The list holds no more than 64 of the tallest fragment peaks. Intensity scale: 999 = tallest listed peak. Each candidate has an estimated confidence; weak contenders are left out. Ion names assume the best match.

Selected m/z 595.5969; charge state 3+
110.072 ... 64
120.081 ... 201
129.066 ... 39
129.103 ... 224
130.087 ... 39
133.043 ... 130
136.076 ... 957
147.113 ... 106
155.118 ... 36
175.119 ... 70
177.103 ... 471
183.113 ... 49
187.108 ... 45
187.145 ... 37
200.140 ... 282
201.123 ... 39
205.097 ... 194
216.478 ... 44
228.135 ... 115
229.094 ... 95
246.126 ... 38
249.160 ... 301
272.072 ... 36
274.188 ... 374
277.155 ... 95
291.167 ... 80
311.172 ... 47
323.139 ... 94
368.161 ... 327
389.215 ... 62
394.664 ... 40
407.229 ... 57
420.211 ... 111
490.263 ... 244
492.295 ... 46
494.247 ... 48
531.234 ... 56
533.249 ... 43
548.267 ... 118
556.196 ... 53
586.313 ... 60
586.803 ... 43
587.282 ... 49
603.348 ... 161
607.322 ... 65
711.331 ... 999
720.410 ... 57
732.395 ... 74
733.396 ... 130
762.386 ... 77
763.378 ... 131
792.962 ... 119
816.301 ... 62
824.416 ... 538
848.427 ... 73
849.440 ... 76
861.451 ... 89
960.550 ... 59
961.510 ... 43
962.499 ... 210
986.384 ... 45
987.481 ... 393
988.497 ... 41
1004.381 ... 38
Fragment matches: y1 +R (175.119), y2 +V (274.188), y3 +D (389.215), y4 +T (490.263), y5 +I (603.348), y6 +C(cam) (763.378), b2-H2O (272.072), b4-H2O (556.196), immonium H (110.072), immonium F (120.081), immonium C(cam) (133.043), immonium Y (136.076)
Sequences that fit:
#1 EC(cam)FHPYSTC(cam)ITDVR	fairly confident
Modified residues: carbamidomethylation on C2 and carbamidomethylation on C9; Theoretical neutral mass: 1783.7658 Da; Error: +1.7 ppm; Share of listed intensity explained: 27%; Backbone bonds with an ion: 6 of 13; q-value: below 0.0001; Protein: N-acylneuraminate-9-phosphatase (Nanp, Q9CPT3); Residues: 59-72; Species: Mus musculus; Neutral mass: 1783.769 Da
Probably co-isolated: GFYIYQEGSK/2 at m/z 596.29, with y1 (147.113), b2 (205.097), y3 (291.167), b3 (368.161), y4 (420.211), y5 (548.267), y6 (711.331), y7 (824.416), y8 (987.481)

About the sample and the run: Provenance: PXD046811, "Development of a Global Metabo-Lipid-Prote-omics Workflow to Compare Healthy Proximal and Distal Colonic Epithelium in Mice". The sample was prepared from Mus musculus. Conditions of this sample: genotype: wild type; health: healthy. The sample was digested using trypsin. Data were collected with HCD fragmentation on Q Exactive HF-X.